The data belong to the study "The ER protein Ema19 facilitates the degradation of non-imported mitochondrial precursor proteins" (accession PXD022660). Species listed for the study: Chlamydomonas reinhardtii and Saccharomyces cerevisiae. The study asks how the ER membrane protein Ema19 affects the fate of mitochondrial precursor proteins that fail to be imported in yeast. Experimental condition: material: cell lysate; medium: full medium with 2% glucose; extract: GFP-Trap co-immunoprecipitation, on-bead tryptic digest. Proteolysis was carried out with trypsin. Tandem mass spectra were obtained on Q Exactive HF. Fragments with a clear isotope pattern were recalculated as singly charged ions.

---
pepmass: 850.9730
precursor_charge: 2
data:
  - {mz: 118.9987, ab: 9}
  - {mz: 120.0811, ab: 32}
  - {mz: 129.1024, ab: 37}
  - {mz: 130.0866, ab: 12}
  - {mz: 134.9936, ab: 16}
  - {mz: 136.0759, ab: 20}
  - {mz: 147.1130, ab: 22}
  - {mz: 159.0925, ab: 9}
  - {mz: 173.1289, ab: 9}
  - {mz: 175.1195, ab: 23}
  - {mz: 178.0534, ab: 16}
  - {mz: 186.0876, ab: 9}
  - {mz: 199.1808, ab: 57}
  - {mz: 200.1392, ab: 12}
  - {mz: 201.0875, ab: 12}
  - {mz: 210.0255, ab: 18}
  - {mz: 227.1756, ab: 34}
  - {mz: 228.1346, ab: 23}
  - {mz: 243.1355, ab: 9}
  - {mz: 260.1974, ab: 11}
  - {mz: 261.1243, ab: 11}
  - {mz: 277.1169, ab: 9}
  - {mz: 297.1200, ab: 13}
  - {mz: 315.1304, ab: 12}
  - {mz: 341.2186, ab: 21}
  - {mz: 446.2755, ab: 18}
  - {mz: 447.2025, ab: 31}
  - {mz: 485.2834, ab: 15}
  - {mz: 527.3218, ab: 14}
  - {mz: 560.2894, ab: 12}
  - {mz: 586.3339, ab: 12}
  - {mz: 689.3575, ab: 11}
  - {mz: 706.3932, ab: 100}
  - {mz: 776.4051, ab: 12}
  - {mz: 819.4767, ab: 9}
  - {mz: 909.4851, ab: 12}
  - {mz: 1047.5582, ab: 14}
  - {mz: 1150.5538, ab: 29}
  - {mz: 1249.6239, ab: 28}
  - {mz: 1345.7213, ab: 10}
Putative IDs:
  IIEGQLNNIPYWIK, probability 99%
Modified residues: none | Molecular formula: C81H125N19O21 | Monoisotopic mass: 1699.9297 Da | Error: +1.0 ppm | Explained intensity: 62% | Backbone bonds with an ion: 8 of 13 | Measured neutral mass: 1699.931 Da
Marked peaks: y1 at 147.1130, y2 at 260.1974, y3 at 446.2755, y5 at 706.3932, y6 at 819.4767, y8 at 1047.5582, y11 at 1345.7213, b2 at 227.1756, y1-H2O at 129.1024, y1-NH3 at 130.0866, a2 at 199.1808, internal GQ at 186.0876, internal LN-CO at 200.1392, internal LN at 228.1346, internal IE at 243.1355, internal PY at 261.1243, internal EGQ-H2O at 297.1200, internal EGQ at 315.1304, internal PYW at 447.2025, internal IPYW at 560.2894, imm Y at 136.0759, imm W at 159.0925